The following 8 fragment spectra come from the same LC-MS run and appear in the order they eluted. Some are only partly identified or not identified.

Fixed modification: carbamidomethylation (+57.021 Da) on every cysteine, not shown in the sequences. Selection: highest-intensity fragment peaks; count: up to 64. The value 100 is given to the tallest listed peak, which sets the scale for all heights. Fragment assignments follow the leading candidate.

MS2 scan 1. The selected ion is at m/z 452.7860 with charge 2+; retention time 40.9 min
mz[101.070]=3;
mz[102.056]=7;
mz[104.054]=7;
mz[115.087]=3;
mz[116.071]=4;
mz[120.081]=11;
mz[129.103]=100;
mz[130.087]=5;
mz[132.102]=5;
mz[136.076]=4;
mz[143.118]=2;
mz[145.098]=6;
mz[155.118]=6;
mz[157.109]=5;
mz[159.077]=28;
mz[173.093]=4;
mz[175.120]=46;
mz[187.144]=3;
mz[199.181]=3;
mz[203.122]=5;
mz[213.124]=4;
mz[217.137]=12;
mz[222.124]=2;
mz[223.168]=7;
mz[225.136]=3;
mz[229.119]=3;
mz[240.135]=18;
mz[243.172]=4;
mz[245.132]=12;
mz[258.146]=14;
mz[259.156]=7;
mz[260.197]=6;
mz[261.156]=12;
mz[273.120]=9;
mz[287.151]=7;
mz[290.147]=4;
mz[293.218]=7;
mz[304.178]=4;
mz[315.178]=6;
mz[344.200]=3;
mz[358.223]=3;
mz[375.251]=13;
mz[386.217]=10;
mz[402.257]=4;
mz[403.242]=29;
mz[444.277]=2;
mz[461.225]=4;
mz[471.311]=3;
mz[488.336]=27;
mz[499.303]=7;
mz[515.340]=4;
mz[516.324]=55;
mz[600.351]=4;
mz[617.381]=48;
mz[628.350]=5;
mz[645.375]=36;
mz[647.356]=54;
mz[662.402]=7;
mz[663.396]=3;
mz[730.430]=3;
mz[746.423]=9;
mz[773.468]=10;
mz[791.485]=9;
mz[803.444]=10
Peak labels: {"132.102": "y1 +L", "260.197": "y2 +K", "304.178": "b2 +RF", "403.242": "b3 +V", "516.324": "b4 +L", "645.375": "b5 +E", "773.468": "b6 +K", "243.172": "y2-NH3", "287.151": "b2-NH3", "386.217": "b3-NH3", "499.303": "b4-NH3", "628.350": "b5-NH3", "375.251": "a3", "488.336": "a4", "617.381": "a5", "444.277": "precursor-NH3++", "102.056": "imm. E", "120.081": "imm. F"}
Peptide matches:
1) RFVLEKL [0.98]
Probable second peptide in the scan: TGVMLIDR (2+, m/z 452.75): b2 159.077, y1 175.120, b3 258.146, y2 290.147, y5 647.356, y6 746.423, y7 803.444

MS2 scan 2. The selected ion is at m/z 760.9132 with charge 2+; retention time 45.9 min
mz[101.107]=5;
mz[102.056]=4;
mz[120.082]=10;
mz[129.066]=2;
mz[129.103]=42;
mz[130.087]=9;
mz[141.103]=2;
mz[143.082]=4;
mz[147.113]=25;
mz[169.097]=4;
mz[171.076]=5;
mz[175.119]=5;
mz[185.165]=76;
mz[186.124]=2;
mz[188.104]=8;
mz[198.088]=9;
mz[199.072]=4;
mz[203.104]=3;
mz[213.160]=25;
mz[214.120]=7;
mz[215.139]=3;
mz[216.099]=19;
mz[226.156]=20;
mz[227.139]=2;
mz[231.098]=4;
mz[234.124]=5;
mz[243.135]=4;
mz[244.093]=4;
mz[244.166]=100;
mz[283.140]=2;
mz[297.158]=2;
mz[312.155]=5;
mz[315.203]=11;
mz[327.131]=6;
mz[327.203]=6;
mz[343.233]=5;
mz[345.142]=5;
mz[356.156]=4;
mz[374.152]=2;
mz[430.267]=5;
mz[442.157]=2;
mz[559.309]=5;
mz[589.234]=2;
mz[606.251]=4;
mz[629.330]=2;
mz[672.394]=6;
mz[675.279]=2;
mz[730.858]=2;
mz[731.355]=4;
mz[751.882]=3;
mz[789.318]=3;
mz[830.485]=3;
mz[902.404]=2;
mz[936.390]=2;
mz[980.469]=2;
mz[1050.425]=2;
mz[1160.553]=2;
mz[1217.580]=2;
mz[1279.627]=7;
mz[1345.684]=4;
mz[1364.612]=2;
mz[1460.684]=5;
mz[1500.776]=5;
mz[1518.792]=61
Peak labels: {"147.113": "y1 +K", "244.166": "y2 +P", "315.203": "y3 +A", "980.469": "y9", "1279.627": "y12 +GIE", "129.103": "y1-H2O", "130.087": "y1-NH3", "226.156": "y2-H2O", "227.139": "y2-NH3", "101.107": "a1", "102.056": "imm. E", "120.082": "imm. F"}
Peptide matches:
1) KLGIEGCFLSTAPK [0.40]
2) KLGIEGCFLSTPAK [0.30]
3) something unlisted [0.30]

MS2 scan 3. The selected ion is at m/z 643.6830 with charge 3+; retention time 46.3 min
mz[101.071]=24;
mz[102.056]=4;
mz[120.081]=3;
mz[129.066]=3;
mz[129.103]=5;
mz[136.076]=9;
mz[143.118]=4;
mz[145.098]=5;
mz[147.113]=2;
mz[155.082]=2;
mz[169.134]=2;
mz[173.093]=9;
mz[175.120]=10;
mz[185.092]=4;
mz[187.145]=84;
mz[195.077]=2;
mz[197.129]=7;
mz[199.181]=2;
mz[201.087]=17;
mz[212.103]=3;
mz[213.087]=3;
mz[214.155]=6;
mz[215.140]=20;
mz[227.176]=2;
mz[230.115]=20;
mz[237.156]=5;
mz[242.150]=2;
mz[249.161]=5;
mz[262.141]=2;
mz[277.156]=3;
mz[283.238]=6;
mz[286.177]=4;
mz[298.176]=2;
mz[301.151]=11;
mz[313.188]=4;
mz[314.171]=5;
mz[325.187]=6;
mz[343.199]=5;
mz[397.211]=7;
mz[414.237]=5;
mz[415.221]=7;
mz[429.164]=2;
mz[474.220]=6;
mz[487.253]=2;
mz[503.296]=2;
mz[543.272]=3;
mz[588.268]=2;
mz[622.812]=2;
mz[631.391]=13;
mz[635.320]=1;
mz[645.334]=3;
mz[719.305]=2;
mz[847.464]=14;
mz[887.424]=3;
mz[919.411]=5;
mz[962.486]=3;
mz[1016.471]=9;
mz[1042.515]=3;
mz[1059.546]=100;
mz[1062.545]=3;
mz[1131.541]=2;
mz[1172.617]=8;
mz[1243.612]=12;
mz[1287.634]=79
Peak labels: {"175.120": "y1 +R", "503.296": "y4 +NTI", "631.391": "y5 +K", "847.464": "y7 +TD", "962.486": "y8 +D", "1059.546": "y9 +P", "215.140": "b2 +TI", "286.177": "b3 +A", "415.221": "b4 +E", "1042.515": "y9-NH3", "197.129": "b2-H2O", "397.211": "b4-H2O", "187.145": "a2", "173.093": "internal AE-CO", "185.092": "internal PD-CO", "201.087": "internal AE", "212.103": "internal TQ-H2O", "213.087": "internal PD", "214.155": "internal QI-CO", "230.115": "internal TQ", "242.150": "internal QI", "314.171": "internal IAE", "325.187": "internal LTQ-H2O", "343.199": "internal LTQ", "429.164": "internal PDTD", "101.071": "imm. Q", "102.056": "imm. E"}
Peptide matches:
1) TIAELTQIPDTDKNTIR [0.99]
Probable second peptide in the scan: DGVPSIMNPDDK (2+, m/z 644.30): y1 147.113, y2 262.141, y4 474.220, y5 588.268, y6 719.305, y9 1016.471

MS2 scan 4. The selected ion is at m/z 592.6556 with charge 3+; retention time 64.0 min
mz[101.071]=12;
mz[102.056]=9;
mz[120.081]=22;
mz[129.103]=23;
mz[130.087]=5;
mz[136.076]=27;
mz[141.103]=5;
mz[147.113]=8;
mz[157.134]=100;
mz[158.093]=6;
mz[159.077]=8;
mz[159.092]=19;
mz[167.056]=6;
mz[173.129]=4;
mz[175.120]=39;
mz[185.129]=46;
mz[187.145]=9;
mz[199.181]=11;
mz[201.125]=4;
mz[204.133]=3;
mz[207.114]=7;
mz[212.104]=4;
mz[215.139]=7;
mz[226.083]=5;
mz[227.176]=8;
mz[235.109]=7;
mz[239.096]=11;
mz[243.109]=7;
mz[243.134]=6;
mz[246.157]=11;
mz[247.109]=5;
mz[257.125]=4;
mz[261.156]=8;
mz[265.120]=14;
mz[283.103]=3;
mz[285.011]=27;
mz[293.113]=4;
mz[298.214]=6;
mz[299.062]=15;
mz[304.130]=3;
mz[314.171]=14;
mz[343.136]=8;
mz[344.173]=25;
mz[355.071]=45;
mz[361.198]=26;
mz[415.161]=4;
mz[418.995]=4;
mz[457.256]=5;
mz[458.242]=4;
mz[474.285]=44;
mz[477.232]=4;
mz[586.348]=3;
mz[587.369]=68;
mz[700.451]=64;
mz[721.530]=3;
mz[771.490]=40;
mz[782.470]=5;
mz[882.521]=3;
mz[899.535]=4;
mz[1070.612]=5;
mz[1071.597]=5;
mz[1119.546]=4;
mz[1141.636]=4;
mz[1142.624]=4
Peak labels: {"175.120": "y1 +R", "361.198": "y2 +W", "474.285": "y3 +I", "587.369": "y4 +L", "700.451": "y5 +L", "771.490": "y6 +A", "899.535": "y7 +Q", "1070.612": "y9 +GN", "1141.636": "y10 +A", "185.129": "b2 +AI", "314.171": "b3 +E", "477.232": "b4 +Y", "158.093": "y1-NH3", "344.173": "y2-NH3", "457.256": "y3-NH3", "882.521": "y7-NH3", "157.134": "a2", "159.077": "internal AS", "199.181": "internal LL-CO", "207.114": "internal YA-CO", "215.139": "internal IE-CO", "227.176": "internal LL", "235.109": "internal YA", "243.109": "internal NQ", "243.134": "internal IE", "265.120": "internal EY-CO", "293.113": "internal EY", "298.214": "internal ALL", "101.071": "imm. Q", "102.056": "imm. E", "136.076": "imm. Y", "159.092": "imm. W"}
Peptide matches:
1) AIEYASAGNQALLIWR [0.99]

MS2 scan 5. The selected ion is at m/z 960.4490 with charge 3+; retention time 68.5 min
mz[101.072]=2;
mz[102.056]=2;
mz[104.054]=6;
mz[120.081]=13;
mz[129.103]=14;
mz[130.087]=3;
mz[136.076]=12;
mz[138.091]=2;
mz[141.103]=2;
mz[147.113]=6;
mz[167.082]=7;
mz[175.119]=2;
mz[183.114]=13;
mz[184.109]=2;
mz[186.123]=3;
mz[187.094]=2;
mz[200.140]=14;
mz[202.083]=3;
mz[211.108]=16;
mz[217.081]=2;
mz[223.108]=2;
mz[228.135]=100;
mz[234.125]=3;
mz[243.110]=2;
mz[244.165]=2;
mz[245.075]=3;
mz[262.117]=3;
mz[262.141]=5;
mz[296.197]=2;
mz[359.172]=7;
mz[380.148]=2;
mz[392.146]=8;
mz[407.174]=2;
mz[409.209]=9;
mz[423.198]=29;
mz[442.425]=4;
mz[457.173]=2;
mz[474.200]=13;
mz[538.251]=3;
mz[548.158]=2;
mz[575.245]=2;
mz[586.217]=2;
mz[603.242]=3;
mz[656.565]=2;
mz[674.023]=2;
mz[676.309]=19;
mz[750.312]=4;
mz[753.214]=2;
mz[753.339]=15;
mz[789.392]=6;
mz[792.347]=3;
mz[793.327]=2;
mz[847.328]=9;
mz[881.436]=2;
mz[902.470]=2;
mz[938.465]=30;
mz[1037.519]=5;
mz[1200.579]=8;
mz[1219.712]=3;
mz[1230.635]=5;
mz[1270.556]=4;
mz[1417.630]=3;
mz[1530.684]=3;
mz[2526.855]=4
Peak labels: {"147.113": "y1 +K", "262.141": "y2 +D", "409.209": "y3 +F", "538.251": "y4 +E", "753.339": "y7 +GSA", "881.436": "y8 +K", "938.465": "y9 +G", "1037.519": "y10 +V", "1200.579": "y11 +Y", "1530.684": "y14 +NSE", "228.135": "b2 +IN", "129.103": "y1-H2O", "130.087": "y1-NH3", "211.108": "b2-NH3", "200.140": "a2", "186.123": "internal GK", "202.083": "internal NS", "217.081": "internal SE", "234.125": "internal NF-CO", "243.110": "internal QN", "245.075": "internal DE", "262.117": "internal NF", "359.172": "internal PNF", "380.148": "internal SEY", "392.146": "internal FDE", "407.174": "internal FMQ", "474.200": "internal PNFD", "603.242": "internal PNFDE", "750.312": "internal PNFDEF", "101.072": "imm. Q", "102.056": "imm. E", "104.054": "imm. M", "120.081": "imm. F", "136.076": "imm. Y"}
Peptide matches:
1) INIPNFDEFMQNSEYVGKGSAEFDK [0.90]

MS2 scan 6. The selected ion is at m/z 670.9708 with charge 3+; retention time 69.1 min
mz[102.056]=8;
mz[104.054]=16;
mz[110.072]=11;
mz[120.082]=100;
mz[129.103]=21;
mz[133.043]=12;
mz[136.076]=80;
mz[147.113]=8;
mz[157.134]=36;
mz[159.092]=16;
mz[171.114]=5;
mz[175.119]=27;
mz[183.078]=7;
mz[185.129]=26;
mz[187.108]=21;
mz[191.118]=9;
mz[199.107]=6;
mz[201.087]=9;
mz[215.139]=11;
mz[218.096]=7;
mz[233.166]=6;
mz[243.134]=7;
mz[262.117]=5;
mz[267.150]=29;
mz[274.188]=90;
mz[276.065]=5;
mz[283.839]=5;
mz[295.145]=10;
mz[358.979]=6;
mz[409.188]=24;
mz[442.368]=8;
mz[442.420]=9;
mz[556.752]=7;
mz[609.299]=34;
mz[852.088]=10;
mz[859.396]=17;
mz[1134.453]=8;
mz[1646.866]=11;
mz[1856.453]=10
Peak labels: {"175.119": "y1 +R", "274.188": "y2 +V", "609.299": "y5 +GYD", "859.396": "y7 +SY", "1134.453": "y9 +CD", "185.129": "b2 +AL", "157.134": "a2", "183.078": "internal EA-H2O", "201.087": "internal EA", "215.139": "internal LT", "243.134": "internal LE", "276.065": "internal CD", "102.056": "imm. E", "104.054": "imm. M", "120.082": "imm. F", "133.043": "imm. C(cam)", "136.076": "imm. Y"}
Peptide matches:
1) ALEAFLTMCDSYGYDVR [0.90]

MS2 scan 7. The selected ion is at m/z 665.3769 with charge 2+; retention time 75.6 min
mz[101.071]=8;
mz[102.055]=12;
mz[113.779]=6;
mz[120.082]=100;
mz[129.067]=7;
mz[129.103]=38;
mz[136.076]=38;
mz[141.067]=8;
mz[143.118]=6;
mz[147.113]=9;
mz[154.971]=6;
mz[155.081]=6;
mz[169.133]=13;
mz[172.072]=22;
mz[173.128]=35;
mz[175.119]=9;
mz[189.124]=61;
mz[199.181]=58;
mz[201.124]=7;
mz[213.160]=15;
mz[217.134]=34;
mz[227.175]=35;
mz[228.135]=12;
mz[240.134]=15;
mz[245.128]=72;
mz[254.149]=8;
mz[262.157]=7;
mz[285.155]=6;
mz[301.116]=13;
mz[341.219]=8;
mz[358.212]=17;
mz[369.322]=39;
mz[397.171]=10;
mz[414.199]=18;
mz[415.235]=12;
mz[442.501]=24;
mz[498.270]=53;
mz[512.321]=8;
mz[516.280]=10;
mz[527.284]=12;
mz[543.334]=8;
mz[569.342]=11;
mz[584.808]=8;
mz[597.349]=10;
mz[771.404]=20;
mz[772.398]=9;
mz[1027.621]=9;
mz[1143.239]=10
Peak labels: {"189.124": "y2 +IG", "227.175": "b2 +IL", "341.219": "b3 +N", "527.284": "b5 +GE", "771.404": "b7 +PF", "199.181": "a2", "285.155": "internal LNG", "301.116": "internal NGE", "358.212": "internal PFI", "414.199": "internal LNGE", "415.235": "internal PFIG", "516.280": "internal PFIGT", "102.055": "imm. E", "120.082": "imm. F"}
Peptide matches:
1) ILNGEPFIGTVIG [0.90]

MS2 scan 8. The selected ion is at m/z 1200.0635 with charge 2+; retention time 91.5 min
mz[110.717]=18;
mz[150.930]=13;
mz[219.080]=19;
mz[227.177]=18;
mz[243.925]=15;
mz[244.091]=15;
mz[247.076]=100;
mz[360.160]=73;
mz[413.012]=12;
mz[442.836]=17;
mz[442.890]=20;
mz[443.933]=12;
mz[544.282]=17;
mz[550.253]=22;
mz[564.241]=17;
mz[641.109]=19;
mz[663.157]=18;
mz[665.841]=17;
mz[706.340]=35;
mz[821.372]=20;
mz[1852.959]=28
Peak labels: {"550.253": "y5", "706.340": "y7 +GV", "821.372": "y8 +D", "247.076": "b2 +DM", "360.160": "b3 +L", "544.282": "b5 +IA", "219.080": "a2", "227.177": "internal LI"}
Peptide matches:
1) DMLIAMLYQDAAELDGVNSSDK [0.90]

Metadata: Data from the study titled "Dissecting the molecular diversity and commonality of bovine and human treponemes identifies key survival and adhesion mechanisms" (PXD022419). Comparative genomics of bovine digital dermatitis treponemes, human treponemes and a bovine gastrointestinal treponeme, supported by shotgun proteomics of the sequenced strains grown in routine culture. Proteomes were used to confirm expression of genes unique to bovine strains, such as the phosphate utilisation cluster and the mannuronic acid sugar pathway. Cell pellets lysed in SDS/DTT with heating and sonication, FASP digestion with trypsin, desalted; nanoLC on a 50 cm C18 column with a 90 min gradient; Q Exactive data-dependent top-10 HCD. The sample: material: cell pellet. Digestion was done with trypsin. Mass spectrometer: Q Exactive.